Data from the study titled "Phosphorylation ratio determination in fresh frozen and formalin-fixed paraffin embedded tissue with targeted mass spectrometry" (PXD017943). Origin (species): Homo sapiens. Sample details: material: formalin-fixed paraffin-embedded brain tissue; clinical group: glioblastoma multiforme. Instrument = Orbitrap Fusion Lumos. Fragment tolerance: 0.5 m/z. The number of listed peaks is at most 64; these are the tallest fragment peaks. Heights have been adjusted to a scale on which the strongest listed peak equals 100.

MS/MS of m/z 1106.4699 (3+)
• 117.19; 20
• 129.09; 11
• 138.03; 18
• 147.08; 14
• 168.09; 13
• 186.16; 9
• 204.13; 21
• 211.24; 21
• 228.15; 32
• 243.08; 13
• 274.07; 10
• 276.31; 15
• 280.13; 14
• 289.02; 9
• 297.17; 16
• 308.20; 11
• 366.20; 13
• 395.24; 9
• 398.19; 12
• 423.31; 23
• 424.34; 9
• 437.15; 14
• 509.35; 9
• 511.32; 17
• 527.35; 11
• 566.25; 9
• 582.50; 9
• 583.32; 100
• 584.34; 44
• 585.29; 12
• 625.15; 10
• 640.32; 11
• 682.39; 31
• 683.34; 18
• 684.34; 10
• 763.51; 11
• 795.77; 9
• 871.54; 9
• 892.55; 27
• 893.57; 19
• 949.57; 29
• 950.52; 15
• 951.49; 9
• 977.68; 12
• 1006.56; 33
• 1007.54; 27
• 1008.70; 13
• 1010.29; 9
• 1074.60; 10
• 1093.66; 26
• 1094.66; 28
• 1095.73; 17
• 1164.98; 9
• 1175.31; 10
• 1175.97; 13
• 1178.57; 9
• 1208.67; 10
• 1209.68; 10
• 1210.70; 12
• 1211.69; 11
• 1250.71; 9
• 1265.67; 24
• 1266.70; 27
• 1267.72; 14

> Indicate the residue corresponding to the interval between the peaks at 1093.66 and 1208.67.
Measured gap 115.01 versus residue mass 115.03: a match to aspartate (D).

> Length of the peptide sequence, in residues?
Its length is 31 residues.

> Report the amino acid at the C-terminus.
K (lysine).

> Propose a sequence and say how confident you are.
VQS(+79.97)TELC(+57.02)AGHLAGGTDSC(+57.02)QGDSGGPLVC(+57.02)FEK, 85%; or VQST(+79.97)ELC(+57.02)AGHLAGGTDSC(+57.02)QGDSGGPLVC(+57.02)FEK, 10%
Positional isomers that this scan does not fully resolve.

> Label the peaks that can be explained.
147.08 y1, 276.31 y2, 423.31 y3, 583.32 y4, 682.39 y5, 892.55 y7, 949.57 y8, 1006.56 y9, 1093.66 y10, 1208.67 y11, 1265.67 y12, 1175.31 y23^2, 1210.70 y24^2, 228.15 b2, 395.24 b3, 582.50 b10^2, 297.17 b3-H3PO4, 527.35 b5-H3PO4, 640.32 b6-H3PO4, 871.54 b8-H3PO4, 1178.57 b11-H3PO4, 398.19 b4-H3PO4 or y6^2, 424.34 y3+i, 584.34 y4+i, 893.57 y7+i, 950.52 y8+i, 1209.68 y11+i

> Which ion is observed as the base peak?
m/z 583.32: y4, the last 4 residues (CFEK), charge 1+.

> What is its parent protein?
Plasminogen (PLG, P00747), residues 739 to 769.

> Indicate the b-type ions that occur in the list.
b2, b3 and b10.

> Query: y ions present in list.
y1, y2, y3, y4, y5, y7, y8, y9, y10, y11, y12, y23 and y24.